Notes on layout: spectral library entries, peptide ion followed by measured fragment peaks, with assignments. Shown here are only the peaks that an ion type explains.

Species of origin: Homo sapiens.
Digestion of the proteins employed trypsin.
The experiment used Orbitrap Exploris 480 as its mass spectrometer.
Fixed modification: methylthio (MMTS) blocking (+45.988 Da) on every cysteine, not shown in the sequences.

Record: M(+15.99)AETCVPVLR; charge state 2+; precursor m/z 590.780
102.055 4 Imm-E
155.081 9 b_2-CH4SO
175.119 11 y_1
191.085 43 a_2
197.129 2 int. VP
219.080 39 b_2
271.178 2 y_2-NH3
284.124 14 b_3-CH4SO
288.202 3 y_2
330.112 3 b_3-H2O
348.123 24 b_3
385.175 3 b_4-CH4SO
431.158 3 b_4-H2O
449.170 4 b_4
467.298 10 y_4-NH3
484.324 64 y_4
558.782 12 precursor-CH4SO 2+
581.775 6 precursor-H2O 2+
583.393 18 y_5
732.389 46 y_6
815.430 3 y_7-H2O
833.438 100 y_7
944.466 16 y_8-H2O
962.480 79 y_8
1033.515 29 y_9
P(correct): 0.99

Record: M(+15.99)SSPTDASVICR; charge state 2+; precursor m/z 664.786
171.077 7 b_2-CH4SO
207.079 4 a_2
217.063 11 b_2-H2O
235.074 47 b_2
304.094 10 b_3-H2O
504.238 12 y_9 2+
623.297 9 y_5
694.336 17 y_6
809.361 10 y_7
910.418 17 y_8
1007.467 100 y_9
1094.500 20 y_10
P(correct): 0.99

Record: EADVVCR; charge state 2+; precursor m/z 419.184
102.055 14 a_1
173.093 16 a_2
298.104 11 b_3-H2O
324.116 38 y_2
423.185 100 y_3
522.250 20 y_4
637.288 40 y_5
708.318 13 y_6
P(correct): 0.99